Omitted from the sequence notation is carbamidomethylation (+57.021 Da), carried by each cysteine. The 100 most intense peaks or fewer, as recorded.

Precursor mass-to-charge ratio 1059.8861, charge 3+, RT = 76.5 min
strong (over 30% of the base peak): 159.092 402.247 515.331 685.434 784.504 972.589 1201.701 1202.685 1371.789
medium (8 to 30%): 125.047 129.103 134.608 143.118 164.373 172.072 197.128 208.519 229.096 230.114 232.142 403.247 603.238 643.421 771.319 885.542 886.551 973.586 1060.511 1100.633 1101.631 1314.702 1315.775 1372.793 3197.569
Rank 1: NGGWTSWKPLWLCGYGLTQSTVGIIGLGR
How sure: 90%
Formula: C146H221N39O39S
Precursor mass error: +4.2 ppm
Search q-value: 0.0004
Measured neutral mass: 3176.636 Da
Order taken from the database: N1-G2, W4-Y15, G16-L17, G23-I24, G26-L27, G28-R29
Assignments: [(232.142, "y2"), (402.247, "y4"), (515.331, "y5"), (685.434, "y7"), (784.504, "y8"), (885.542, "y9"), (972.589, "y10"), (1100.633, "y11"), (1201.701, "y12"), (1371.789, "y14"), (172.072, "b2"), (229.096, "b3"), (771.319, "b7-H2O"), (230.114, "TQ internal"), (159.092, "Imm-W"), (403.247, "y4 M+1"), (886.551, "y9 M+1"), (973.586, "y10 M+1"), (1101.631, "y11 M+1"), (1372.793, "y14 M+1")]

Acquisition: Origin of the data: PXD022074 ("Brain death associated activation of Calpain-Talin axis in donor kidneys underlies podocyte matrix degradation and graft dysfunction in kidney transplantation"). The specimen is from Homo sapiens. Conditions of this sample: run type: fraction series; material: kidney cortex biopsy, pooled; fraction: gel slice 16. Cleavage enzyme: trypsin. The mass spectrometer was Q Exactive HF.